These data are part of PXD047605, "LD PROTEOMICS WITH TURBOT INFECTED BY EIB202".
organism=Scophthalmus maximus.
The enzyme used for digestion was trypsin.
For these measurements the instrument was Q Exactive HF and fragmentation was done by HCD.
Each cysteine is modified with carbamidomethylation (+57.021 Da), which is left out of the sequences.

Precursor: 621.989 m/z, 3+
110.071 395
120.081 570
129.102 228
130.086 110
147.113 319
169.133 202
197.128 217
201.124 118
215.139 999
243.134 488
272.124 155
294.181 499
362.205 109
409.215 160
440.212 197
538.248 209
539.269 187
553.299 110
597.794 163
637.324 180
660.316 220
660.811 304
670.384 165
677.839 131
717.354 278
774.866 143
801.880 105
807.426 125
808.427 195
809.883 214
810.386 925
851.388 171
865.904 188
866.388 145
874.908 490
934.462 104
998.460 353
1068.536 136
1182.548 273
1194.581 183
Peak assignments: 120.081 [F immonium], 129.102 [y1-H2O], 130.086 [y1-NH3], 147.113 [y1], 201.124 [b2], 272.124 [VDG internal], 362.205 [y3], 553.299 [b6-H2O], 597.794 [y10 2+], 670.384 [b7], 851.388 [y7], 934.462 [y8-CH4SO], 998.460 [y8], 1194.581 [y10]
First choice: ISVDGVVPVFDNIM(ox)SQK - 90%
PTMs: oxidation on M14; Formula: C82H134N20O27S; Intensity explained: 27%; Cleavages seen: 6 of 16; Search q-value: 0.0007